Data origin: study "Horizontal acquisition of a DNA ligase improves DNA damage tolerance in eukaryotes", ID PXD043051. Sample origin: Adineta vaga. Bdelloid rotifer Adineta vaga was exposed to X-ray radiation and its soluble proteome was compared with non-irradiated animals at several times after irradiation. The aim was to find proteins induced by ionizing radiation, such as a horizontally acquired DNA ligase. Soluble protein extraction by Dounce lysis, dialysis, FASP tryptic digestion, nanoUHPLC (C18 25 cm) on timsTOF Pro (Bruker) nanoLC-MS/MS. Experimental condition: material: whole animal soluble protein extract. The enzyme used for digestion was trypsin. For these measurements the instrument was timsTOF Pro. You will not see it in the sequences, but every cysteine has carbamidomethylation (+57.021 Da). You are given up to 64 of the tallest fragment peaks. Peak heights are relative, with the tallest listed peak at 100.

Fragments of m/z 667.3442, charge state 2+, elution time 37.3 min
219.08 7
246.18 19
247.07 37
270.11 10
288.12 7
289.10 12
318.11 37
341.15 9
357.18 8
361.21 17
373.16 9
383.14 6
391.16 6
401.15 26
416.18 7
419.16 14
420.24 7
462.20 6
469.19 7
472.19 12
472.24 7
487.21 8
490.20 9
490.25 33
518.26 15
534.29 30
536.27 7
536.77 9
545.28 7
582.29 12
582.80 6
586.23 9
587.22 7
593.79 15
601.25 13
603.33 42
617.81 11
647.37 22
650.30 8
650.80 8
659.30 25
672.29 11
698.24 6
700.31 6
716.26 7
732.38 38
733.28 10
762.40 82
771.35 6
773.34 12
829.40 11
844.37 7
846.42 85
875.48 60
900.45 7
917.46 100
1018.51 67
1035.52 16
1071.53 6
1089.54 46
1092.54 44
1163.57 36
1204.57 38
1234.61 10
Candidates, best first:
1) VAAGCLDINSSVK: almost certain, 99%
Modifications: only the fixed ones
Molecular formula: C55H96N16O20S
Calculated mass: 1332.6708 Da
Error: +2.3 ppm
Explained intensity: 29%
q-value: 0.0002
Precursor neutral mass: 1332.674 Da
Residues whose order the peaks leave open: V12-K13
Fragment assignments: 246.18 = y2+ | 420.24 = y4+ | 534.29 = y5+ | 647.37 = y6+ | 762.40 = y7+ | 875.48 = y8+ | 1035.52 = y9+ | 518.26 = y9++ | 1092.54 = y10+ | 1163.57 = y11+ | 582.29 = y11++ | 1234.61 = y12+ | 617.81 = y12++ | 289.10 = internal-AGC